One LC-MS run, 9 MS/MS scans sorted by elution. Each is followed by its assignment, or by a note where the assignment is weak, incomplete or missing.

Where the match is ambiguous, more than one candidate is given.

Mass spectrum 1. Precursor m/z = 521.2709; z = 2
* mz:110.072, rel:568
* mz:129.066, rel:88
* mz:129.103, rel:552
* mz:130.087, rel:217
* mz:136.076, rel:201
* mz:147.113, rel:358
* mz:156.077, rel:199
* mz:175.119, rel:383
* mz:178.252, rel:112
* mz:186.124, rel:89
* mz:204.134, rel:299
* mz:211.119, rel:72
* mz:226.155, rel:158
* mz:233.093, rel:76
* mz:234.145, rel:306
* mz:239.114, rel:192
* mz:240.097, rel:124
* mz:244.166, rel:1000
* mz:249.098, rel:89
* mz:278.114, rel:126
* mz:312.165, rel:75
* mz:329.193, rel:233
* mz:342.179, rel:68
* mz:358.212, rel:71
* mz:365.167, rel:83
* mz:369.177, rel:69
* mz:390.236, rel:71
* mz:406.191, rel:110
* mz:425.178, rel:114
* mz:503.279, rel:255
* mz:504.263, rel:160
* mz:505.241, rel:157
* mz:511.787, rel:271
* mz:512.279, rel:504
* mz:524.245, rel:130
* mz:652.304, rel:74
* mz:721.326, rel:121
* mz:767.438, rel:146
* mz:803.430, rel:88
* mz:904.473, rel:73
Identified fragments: 110.072: immonium H, 129.103: y1-H2O, 130.087: y1-NH3, 147.113: y1, 186.124: y2-H2O, 204.134: y2, 211.119: a2, 239.114: b2, 390.236: y4, 425.178: b4, 524.245: b5, 652.304: b6, 721.326: b7-H2O, 803.430: y8, 904.473: y9
Leading candidate: HTDAVQSVGK
Probability correct: 0.99
Error: +2.1 ppm

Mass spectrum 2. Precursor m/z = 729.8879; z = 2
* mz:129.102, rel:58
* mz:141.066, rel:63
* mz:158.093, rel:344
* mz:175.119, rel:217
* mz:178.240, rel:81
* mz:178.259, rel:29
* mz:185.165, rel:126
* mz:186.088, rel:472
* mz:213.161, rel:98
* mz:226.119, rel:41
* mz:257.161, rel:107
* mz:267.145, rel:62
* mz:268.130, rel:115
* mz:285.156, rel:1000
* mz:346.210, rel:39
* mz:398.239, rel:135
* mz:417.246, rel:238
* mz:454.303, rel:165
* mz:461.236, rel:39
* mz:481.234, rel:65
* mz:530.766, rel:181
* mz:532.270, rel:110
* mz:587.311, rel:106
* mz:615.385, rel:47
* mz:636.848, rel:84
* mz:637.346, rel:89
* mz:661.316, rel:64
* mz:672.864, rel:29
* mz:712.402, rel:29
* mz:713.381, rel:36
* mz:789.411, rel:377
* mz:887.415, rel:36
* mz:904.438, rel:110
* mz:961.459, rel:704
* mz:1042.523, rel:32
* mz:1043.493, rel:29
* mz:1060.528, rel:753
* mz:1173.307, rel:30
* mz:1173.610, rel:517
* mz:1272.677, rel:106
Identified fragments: 158.093: a2, 175.119: y1, 185.165: int VI-CO, 186.088: b2, 213.161: int VI, 257.161: a3, 267.145: b3-H2O, 268.130: b3-NH3, 285.156: b3, 398.239: b4, 417.246: y3, 481.234: y8²⁺, 530.766: y9²⁺, 532.270: y4, 587.311: y10²⁺, 636.848: y11²⁺, 637.346: y11²⁺+i, 661.316: y5, 789.411: y6, 887.415: y7-NH3, 904.438: y7, 961.459: y8, 1042.523: y9-H2O, 1043.493: y9-NH3, 1060.528: y9, 1173.610: y10, 1272.677: y11
Leading candidate: NAVIVGDKEDLER via the M+1 peak
Probability correct: 0.99

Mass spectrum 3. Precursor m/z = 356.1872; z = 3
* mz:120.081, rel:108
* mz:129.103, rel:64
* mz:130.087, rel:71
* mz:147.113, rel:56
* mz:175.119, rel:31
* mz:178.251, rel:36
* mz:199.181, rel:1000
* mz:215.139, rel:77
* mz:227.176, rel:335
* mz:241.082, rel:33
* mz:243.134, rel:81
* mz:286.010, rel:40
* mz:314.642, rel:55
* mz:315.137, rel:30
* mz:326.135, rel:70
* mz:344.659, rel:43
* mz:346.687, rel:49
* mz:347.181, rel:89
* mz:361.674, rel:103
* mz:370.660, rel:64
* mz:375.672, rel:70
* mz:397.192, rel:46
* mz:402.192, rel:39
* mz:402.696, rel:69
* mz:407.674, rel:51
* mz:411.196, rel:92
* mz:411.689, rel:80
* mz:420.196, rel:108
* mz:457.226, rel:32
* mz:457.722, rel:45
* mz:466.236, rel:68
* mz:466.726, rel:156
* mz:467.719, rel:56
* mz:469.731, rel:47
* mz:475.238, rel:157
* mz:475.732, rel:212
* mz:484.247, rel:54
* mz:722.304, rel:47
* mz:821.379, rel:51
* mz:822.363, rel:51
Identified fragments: 129.103: y1-H2O, 130.087: y1-NH3, 147.113: y1, 475.238: y8-H2O²⁺, 475.732: y8-NH3²⁺, 484.247: y8²⁺, 821.379: b7
Leading candidate: VQEIIEAVK plus a calcium ion in place of two protons (+37.947 Da), site not determined
Probability correct: 0.20
Alternative assignments: KITM(ox)TEEAK, probability 0.05; other, probability 0.75
The fragments do not clearly separate these candidates.

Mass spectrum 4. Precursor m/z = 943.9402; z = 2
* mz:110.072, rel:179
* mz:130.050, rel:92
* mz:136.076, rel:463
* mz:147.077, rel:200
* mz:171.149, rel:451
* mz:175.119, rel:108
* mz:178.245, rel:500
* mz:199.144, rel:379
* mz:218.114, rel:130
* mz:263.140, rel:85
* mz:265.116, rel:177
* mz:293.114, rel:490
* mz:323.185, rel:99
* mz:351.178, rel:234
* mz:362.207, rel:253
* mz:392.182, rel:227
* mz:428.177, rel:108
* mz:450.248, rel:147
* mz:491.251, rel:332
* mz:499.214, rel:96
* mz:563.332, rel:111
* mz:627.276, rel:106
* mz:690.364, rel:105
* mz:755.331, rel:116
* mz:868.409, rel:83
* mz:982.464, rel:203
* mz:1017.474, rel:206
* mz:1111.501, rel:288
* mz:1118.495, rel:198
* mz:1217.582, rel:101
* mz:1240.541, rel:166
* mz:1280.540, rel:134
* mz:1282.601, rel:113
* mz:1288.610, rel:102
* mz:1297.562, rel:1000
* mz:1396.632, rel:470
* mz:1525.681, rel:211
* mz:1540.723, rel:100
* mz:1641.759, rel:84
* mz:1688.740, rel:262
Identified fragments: none
Leading candidate: not identified

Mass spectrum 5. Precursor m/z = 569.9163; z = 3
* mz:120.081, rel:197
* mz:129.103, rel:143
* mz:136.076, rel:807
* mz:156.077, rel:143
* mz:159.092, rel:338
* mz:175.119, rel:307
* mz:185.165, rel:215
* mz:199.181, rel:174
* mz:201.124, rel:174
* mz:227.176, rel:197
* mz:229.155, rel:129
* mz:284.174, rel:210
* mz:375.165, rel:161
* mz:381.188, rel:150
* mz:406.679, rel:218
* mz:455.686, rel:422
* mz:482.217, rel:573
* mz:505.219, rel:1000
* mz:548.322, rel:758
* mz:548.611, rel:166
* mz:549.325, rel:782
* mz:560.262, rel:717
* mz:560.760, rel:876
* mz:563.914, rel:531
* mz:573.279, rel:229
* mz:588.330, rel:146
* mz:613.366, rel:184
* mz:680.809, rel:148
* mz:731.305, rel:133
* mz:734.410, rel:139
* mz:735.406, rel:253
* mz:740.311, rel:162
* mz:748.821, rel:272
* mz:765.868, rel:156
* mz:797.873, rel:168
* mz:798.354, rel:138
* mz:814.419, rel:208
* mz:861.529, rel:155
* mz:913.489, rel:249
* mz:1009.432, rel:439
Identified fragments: none
Leading candidate: unknown

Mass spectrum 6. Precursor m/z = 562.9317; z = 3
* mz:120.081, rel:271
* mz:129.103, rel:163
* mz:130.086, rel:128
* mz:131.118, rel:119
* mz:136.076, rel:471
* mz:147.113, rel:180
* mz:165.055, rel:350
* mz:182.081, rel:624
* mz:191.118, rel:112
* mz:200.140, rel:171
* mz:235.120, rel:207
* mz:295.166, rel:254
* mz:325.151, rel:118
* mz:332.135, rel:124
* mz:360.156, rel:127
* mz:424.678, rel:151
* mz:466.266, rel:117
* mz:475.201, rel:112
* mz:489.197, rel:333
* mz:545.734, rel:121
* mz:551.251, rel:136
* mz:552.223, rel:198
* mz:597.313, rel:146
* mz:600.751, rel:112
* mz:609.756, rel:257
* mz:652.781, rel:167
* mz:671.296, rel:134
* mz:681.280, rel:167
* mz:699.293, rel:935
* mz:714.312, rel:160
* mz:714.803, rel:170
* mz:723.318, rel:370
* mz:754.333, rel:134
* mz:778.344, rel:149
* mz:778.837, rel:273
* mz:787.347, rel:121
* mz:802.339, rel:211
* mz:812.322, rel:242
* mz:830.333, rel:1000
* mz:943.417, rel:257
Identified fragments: 120.081: immonium F, 129.103: y1-H2O, 130.086: y1-NH3, 147.113: y1, 200.140: y2-H2O, 466.266: y4, 552.223: y9-H2O²⁺, 597.313: y5, 600.751: y10-H2O²⁺, 609.756: y10²⁺, 714.312: y12-H2O²⁺, 714.803: y12-NH3²⁺, 723.318: y12²⁺, 778.344: y13-H2O²⁺, 778.837: y13-NH3²⁺, 787.347: y13²⁺, 830.333: b7-H2O
Leading candidate: LQNLPDEELMTFAK and a calcium ion in place of two protons (+37.947 Da), position not fixed by the fragments
Probability correct: 0.40
Alternative assignments: other, probability 0.60

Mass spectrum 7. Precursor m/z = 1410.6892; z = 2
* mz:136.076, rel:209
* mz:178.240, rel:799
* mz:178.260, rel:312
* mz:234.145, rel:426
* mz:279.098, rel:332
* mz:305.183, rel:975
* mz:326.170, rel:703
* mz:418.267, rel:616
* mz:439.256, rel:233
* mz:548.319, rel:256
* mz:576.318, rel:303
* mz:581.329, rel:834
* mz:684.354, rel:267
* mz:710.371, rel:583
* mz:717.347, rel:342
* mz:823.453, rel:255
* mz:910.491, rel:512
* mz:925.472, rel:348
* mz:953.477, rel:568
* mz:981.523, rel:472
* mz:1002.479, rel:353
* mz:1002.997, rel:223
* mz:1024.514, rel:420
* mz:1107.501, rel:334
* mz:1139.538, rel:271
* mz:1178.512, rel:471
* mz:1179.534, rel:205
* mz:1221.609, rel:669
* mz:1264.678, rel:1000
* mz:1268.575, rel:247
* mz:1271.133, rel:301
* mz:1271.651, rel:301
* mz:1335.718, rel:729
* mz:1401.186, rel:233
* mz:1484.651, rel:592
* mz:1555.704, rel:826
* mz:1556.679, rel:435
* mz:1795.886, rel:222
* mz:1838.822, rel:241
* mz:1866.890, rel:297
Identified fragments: 136.076: immonium Y, 234.145: y2, 279.098: b2, 305.183: y3, 326.170: int PID, 418.267: y4, 439.256: int PIDL, 576.318: int PIDLH, 581.329: y5, 710.371: y6, 823.453: y7, 910.491: y8, 953.477: b8, 981.523: y9, 1002.479: y19²⁺, 1024.514: b9, 1139.538: b10, 1221.609: y23²⁺, 1264.678: y12, 1268.575: b11, 1271.133: y24²⁺, 1335.718: y13, 1401.186: prec-H2O²⁺, 1484.651: b13, 1555.704: b14, 1795.886: y17, 1838.822: b17, 1866.890: y18
Leading candidate: YDVPIDLHADETDAPSVASLEYIASK via the M+1 peak
Probability correct: 0.99

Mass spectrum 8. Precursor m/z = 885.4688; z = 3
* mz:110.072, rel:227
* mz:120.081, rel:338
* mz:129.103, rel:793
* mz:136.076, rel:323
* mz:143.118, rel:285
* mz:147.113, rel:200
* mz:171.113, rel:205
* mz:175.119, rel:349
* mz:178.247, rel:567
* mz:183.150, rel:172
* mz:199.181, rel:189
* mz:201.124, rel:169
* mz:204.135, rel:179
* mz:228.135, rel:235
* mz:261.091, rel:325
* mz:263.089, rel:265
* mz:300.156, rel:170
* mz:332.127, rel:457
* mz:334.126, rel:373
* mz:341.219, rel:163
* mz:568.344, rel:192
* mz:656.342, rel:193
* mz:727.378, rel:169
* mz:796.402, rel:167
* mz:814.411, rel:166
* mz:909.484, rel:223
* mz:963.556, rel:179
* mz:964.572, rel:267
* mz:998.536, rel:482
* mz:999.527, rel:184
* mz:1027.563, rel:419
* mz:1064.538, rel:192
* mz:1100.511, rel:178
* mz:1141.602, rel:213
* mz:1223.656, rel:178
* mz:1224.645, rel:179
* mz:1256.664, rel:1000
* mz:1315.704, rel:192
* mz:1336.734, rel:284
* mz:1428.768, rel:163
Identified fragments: 110.072: immonium H, 129.103: y1-H2O, 136.076: immonium Y, 147.113: y1, 204.135: y2, 656.342: b5, 727.378: b6, 796.402: b7-H2O, 814.411: b7, 909.484: b8-H2O, 998.536: b9, 1027.563: y9, 1141.602: y10
Leading candidate: LYEHLASIAVQSSINPLQEGWLGK via the M+1 peak
Probability correct: 0.60
Alternative assignments: LYEHLASIAVQ(deam)SSINPLQEGWLGK, probability 0.25
Deamidation and a 13C precursor both add about 1 Da.
From protein: DUF4020 domain-containing protein (Moth_0643, Q2RKR8)

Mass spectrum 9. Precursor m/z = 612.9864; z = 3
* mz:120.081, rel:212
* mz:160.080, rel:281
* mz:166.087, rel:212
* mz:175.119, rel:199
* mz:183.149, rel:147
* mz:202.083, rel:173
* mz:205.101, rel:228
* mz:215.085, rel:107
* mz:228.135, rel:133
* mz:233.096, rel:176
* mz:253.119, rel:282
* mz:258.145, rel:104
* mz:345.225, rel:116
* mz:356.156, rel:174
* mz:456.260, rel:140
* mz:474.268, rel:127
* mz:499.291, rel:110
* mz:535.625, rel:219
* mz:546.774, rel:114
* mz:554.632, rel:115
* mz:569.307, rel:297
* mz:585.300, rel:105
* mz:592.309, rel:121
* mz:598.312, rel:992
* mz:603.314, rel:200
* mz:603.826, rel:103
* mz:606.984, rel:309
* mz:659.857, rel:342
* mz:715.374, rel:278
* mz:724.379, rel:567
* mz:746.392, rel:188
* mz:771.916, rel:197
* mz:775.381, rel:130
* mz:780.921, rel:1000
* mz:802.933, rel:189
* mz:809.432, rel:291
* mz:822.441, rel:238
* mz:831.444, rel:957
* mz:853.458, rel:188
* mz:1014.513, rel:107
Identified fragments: 175.119: y1, 205.101: a2, 215.085: b2-H2O, 233.096: b2, 345.225: y3, 456.260: y4-H2O, 474.268: y4, 499.291: y9²⁺, 535.625: y14³⁺, 569.307: y15³⁺, 585.300: y5-H2O, 603.314: y5, 606.984: prec-H2O³⁺, 746.392: y13²⁺, 802.933: y14²⁺, 853.458: y15²⁺
Leading candidate: MTIELITPIAIEEGLR with a calcium ion in place of two protons (+37.947 Da); the site is not settled
Probability correct: 0.90

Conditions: The sample was obtained from Moorella thermoacetica ATCC 39073. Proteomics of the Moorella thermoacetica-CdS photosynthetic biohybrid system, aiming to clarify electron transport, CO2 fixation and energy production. Experimental condition: strain: ATCC 39073. The digesting enzyme was trypsin. Peptides were fragmented with HCD and the spectra were recorded on Orbitrap Fusion Lumos.